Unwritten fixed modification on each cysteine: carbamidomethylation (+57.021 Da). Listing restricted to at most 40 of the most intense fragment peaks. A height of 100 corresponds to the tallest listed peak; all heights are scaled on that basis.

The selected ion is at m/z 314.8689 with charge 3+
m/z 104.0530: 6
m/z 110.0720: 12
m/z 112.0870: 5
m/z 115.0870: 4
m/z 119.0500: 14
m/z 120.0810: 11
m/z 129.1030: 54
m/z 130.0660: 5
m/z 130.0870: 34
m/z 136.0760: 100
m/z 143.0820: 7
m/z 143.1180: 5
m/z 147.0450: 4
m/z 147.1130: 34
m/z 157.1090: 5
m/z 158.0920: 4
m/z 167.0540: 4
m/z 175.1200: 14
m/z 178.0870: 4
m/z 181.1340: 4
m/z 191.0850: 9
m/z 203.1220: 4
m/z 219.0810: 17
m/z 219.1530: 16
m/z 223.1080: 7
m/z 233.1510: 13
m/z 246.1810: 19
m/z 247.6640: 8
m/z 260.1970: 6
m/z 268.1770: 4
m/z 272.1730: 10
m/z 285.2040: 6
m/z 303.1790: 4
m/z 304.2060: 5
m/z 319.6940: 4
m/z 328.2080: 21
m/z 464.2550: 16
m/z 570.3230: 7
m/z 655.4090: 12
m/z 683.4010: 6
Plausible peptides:
* RKPMGLIK, 99%
Theoretical neutral mass: 941.5844 Da
Intensity explained: 33%
Bond coverage: 4 of 7
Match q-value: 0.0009
Neutral mass: 941.585 Da
Peak annotations: immonium M = 104.0530, immonium R-NH3 = 112.0870, y1-H2O = 129.1030, y1-NH3 = 130.0870, y1 = 147.1130, y2 = 260.1970, b2-NH3 = 268.1770, b2 = 285.2040, b5 = 570.3230, a6 = 655.4090, b6 = 683.4010

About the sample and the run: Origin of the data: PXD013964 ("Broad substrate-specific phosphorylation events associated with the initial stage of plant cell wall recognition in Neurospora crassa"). This one is from Neurospora crassa. The sample: strain: FGSC 2489; genotype: wild type; medium: Vogel's salts, pre-grown on 2% sucrose; treatment: D-xylose; dose: 2 mM; time: 2 minute. Peptides were produced with trypsin as the protease. MS/MS acquired on Q Exactive.